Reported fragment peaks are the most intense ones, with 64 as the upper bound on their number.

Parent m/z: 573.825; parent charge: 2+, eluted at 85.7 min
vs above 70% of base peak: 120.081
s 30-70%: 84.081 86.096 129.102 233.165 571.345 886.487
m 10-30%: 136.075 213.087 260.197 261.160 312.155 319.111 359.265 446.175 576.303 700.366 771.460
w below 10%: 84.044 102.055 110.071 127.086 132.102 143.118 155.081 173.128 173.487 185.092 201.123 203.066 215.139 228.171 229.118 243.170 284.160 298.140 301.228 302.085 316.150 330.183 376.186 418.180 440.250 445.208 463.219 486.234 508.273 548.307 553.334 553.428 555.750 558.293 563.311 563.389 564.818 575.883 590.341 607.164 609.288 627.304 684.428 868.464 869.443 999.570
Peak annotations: y1 132.102, y2 260.197, y3 359.265, y5 571.345, y6 684.428, y7 771.460, y8 886.487, y9 999.570, b2 261.160, b3 376.186, b4 463.219, b5 576.303, b9++ 508.273, y2-NH3 243.170, y5-H2O 553.334, b4-H2O 445.208, b5-H2O 558.293, b8-H2O 869.443, a2 233.165, a5 548.307, parent-H2O++ 564.818, SL-CO internal 173.128, PD-CO internal 185.092, SL internal 201.123, DS internal 203.066, PD internal 213.087, VK internal 228.171, LD internal 229.118, LDS-H2O internal 298.140, PDV internal 312.155, LDS internal 316.150, PDVK internal 440.250, immonium K-NH3 84.081, immonium L/I 86.096, immonium F 120.081
Proposed peptide: FLDSLPDVKI - almost certain, 99%
Mods: none; Calculated monoisotopic mass: 1145.6332 Da; Intensity explained: 73%; Bonds covered: 8 of 9; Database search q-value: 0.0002; Protein match: UDP-N-acetylglucosamine--peptide N-acetylglucosaminyltransferase 110 kDa subunit (OGT, O15294); Position in protein: 744-753; Taxon: Homo sapiens; Stretches of unproven order: P6-D7

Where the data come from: Sample: Homo sapiens. Sample conditions: run type: fraction series; strain: SK-N-MC expressing HLA-A*02:01; material: cells; health: Ewing sarcoma; treatment: interferon gamma; dose: 100 IU/mL; time: 24 h; extract: HLA class I peptides (bb7.2 immunoprecipitation); fraction: 9. Protease digestion: not performed. Instrument: Orbitrap Fusion (fragmentation by HCD).